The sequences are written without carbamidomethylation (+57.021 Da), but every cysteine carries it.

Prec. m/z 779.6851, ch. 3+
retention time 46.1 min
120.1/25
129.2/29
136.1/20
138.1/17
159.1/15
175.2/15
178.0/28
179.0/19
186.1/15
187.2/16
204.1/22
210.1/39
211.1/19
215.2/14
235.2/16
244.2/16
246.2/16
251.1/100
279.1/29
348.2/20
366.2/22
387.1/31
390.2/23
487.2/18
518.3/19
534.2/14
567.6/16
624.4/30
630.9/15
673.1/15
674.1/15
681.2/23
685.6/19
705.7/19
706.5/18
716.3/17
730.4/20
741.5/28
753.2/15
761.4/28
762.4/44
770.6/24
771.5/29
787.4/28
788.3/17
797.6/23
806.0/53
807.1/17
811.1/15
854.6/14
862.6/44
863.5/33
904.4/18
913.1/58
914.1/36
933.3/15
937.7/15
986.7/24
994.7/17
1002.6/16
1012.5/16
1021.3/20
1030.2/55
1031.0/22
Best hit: DYSFTIQ[Deamidated]AYDCGKGPDGTNVK
Match probability: 90%
Monoisotopic mass: 2336.0267 Da | Intensity explained: 42% | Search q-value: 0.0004 | From protein: Calsyntenin-1 (CLSTN1, O94985) | Position in protein: 123-143 | Observed mass: 2336.033 Da | Order taken from the database: D1-Y2, Q7-A8, D10-C11, G12-K13, P15-D16, G17-N19, V20-K21
Peaks accounted for: 251.1 is a2; 913.1 is y17(2+); 1030.2 is y19(2+); 806.0 is y15(2+); 862.6 is y16(2+); 624.4 is y12(2+); 279.1 is b2; 741.5 is y14(2+) or y20(3+); 787.4 is y8; 120.1 is F immonium; 986.7 is y18(2+); 366.2 is b3; 136.1 is Y immonium; 348.2 is b3-H2O; 730.4 is y7; 705.7 is y13(2+); 518.3 is y5; 487.2 is y10(2+); 788.3 is y8 isotope; 246.2 is y2

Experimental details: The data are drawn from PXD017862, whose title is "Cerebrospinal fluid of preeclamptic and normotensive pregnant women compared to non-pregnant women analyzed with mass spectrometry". The sample under study is from Homo sapiens. Sample conditions: material: cerebrospinal fluid. Cleavage enzyme: trypsin. Instrument: Orbitrap Fusion Lumos (fragmentation by HCD). Low-resolution MS/MS; allow 0.5 m/z on fragment masses.